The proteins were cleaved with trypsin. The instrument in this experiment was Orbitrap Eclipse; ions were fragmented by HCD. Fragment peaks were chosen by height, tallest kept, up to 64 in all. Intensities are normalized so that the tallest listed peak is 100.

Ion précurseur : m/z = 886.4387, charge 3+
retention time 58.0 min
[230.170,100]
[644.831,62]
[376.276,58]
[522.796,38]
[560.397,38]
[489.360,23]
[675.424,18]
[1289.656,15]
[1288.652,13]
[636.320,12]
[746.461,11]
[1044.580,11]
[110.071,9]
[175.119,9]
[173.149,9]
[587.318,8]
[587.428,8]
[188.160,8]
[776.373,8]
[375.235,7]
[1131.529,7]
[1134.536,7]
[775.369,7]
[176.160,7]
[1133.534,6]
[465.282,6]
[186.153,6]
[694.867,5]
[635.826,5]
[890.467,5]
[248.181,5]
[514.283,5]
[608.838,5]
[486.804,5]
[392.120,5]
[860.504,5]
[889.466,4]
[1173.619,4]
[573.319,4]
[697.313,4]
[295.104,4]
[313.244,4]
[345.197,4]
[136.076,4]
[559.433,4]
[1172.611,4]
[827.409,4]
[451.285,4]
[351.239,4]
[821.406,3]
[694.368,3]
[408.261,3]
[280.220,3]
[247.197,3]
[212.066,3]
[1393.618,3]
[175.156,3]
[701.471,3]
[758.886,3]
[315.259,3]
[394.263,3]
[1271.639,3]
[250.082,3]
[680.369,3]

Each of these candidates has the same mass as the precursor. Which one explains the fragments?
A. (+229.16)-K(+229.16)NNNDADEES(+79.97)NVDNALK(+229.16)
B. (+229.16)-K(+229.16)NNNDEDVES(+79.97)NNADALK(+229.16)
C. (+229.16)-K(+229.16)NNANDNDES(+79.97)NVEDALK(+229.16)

Option: B; peptide: (+229.16)-K(+229.16)NNNDEDVES(+79.97)NNADALK(+229.16). b and y ions that find a matching peak: 10 for A, 19 for B and 8 for C.

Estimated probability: 99%
Fragment ions:
  376.276 y1
  489.360 y2
  560.397 y3
  675.424 y4
  746.461 y5
  860.504 y6
  587.428 b1
  701.471 b2
  351.239 b2^2
  408.261 b3^2
  465.282 b4^2
  1044.580 b5
  522.796 b5^2
  1173.619 b6
  587.318 b6^2
  1288.652 b7
  644.831 b7^2
  694.368 b8^2
  758.886 b9^2
  1172.611 y9-98
  514.283 b5-17^2
  1271.639 b7-17
  635.826 b7-18^2
  636.320 b7-17^2
  559.433 a1
  230.170 intact tag
  694.867 b8^2 13C
  1289.656 b7 13C